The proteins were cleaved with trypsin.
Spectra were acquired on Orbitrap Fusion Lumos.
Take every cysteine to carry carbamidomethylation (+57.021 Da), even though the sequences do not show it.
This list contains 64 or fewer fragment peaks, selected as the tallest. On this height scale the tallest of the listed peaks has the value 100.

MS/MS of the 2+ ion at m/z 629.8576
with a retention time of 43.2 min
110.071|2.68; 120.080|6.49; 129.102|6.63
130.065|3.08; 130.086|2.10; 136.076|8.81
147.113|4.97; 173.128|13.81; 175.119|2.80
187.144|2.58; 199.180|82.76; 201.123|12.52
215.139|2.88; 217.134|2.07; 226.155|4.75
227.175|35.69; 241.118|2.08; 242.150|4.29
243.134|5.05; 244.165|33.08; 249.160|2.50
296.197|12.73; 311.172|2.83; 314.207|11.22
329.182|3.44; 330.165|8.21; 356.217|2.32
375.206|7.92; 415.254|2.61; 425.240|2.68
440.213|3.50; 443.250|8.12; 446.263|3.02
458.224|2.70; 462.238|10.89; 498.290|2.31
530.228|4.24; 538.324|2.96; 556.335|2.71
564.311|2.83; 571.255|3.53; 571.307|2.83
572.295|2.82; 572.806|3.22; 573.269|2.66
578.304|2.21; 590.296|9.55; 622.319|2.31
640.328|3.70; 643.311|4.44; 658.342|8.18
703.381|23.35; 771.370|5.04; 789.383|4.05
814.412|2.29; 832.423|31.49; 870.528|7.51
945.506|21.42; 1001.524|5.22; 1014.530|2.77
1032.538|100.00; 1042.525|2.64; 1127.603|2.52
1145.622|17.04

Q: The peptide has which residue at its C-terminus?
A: K = lysine.

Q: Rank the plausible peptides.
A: ILSLEIQSMPK [high]

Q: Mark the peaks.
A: 129.102: y1-H2O, 130.086: y1-NH3, 147.113: y1, 173.128: internal LS-CO, 199.180: a2, 201.123: internal LS, 215.139: internal LE-CO, 226.155: y2-H2O, 227.175: b2, 242.150: internal IQ, 243.134: internal LE, 244.165: y2, 296.197: b3-H2O, 311.172: internal IQS-H2O, 314.207: b3, 329.182: internal IQS, 330.165: internal SLE, 356.217: internal LEI, 375.206: y3, 443.250: internal LSLE, 458.224: internal EIQS, 462.238: y4, 538.324: b5-H2O, 556.335: b5, 564.311: y10-H2O^2, 573.269: y5-NH3, 590.296: y5, 703.381: y6, 814.412: y7-H2O, 832.423: y7, 945.506: y8, 1014.530: y9-H2O, 1032.538: y9, 1127.603: y10-H2O, 1145.622: y10

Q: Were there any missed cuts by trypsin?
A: There are none.

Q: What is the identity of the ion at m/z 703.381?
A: m/z: 703.381 | Ion: y6 | Description: the last 6 residues (IQSMPK), charge 1+